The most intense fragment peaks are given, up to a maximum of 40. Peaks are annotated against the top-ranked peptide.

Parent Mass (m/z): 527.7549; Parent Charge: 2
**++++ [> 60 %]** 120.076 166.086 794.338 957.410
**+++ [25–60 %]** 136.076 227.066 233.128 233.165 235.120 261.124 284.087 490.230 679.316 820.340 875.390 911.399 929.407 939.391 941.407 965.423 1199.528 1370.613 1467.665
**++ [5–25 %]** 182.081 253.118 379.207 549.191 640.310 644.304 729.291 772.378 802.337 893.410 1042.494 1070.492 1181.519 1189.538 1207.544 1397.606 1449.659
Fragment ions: 166.086 is y1 +F, 379.207 is y3 +GR, 679.316 is y6 +NAD, 794.338 is y7 +D, 941.407 is y8 +F, 490.230 is b4, 233.165 is a2
Assignment: LFDNADGRF, probability 0.99
Modified residues: none | Molecular formula: C47H67N13O15 | Monoisotopic mass: 1053.4880 Da | Error: +6.9 ppm | Bonds covered: 6 of 8 | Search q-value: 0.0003 | From protein: Neuronal acetylcholine receptor subunit alpha-5 (CHRNA5, P30532) | Protein's organism: Homo sapiens | Observed mass: 1053.495 Da

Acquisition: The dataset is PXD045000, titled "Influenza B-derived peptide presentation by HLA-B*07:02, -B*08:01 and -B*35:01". Source species: Homo sapiens. Sample conditions: strain: C1R.B*35:01; material: B-lymphoblastoid cells; genotype: transfected with HLA-B*35:01; treatment: uninfected; extract: HLA class I peptides immunopurified with W6/32 antibody; fraction: pool 8. Digestion: none; peptides measured without protease treatment. Measured on Q Exactive.